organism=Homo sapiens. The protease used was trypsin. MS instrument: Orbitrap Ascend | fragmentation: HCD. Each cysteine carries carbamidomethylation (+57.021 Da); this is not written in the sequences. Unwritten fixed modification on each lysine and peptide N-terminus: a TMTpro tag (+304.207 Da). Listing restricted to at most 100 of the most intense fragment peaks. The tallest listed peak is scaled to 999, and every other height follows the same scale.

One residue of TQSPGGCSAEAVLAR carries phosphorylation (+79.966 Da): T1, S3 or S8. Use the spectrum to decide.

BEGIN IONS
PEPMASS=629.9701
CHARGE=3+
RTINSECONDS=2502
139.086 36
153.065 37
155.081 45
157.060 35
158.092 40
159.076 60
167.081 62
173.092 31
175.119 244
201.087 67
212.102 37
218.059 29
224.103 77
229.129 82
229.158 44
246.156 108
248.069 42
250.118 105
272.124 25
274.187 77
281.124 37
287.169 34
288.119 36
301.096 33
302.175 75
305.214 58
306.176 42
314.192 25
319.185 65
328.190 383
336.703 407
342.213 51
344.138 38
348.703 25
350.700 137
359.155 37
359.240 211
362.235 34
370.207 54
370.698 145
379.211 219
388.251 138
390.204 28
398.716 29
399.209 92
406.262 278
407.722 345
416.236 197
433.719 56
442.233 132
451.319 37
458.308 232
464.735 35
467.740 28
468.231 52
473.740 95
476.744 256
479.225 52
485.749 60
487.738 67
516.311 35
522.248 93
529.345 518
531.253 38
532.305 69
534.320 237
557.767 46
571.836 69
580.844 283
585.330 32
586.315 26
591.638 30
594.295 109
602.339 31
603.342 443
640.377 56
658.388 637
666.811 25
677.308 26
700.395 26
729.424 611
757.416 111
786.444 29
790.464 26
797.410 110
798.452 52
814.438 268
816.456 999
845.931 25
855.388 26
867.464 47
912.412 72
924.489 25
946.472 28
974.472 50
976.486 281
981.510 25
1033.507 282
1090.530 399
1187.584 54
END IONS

The site is S3: TQS(+79.97)PGGCSAEAVLAR. The observation of b1 at 406.262 and b2 at 534.320 is consistent with S3 and inconsistent with T1. y8 at 816.456, y10 at 1033.507 and y11 at 1090.530: consistent with S3, not with S8.

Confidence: firm, 99%
Annotation:
- y8, 816.456
- y6, 658.388
- y7, 729.424
- y5, 529.345
- b3-H3PO4, 603.342
- y11, 1090.530
- y10, 1033.507
- y9, 976.486
- b1, 406.262
- b6-H3PO4, 814.438
- y1, 175.119
- b2, 534.320
- y4, 458.308
- y3, 359.240
- b5-H3PO4, 757.416
- y12++, 594.295
- y2, 246.156
- y2-NH3, 229.129
- b6, 912.412
- internal AE, 201.087
- internal SA, 159.076
- whole tag, 305.214
- y6-H2O, 640.377
- y12, 1187.584
- y8-H2O, 798.452
- y3-NH3, 342.213
- b7-H3PO4, 974.472
- internal PG, 155.081
- internal CS, 248.069
- y1-NH3, 158.092
- internal PGG, 212.102
- internal SAEA, 359.155
- internal SAE, 288.119
- b2-H2O, 516.311
- internal AE-CO, 173.092
- internal GC, 218.059
- b5, 855.388
- b4-H3PO4, 700.395
- internal AEA, 272.124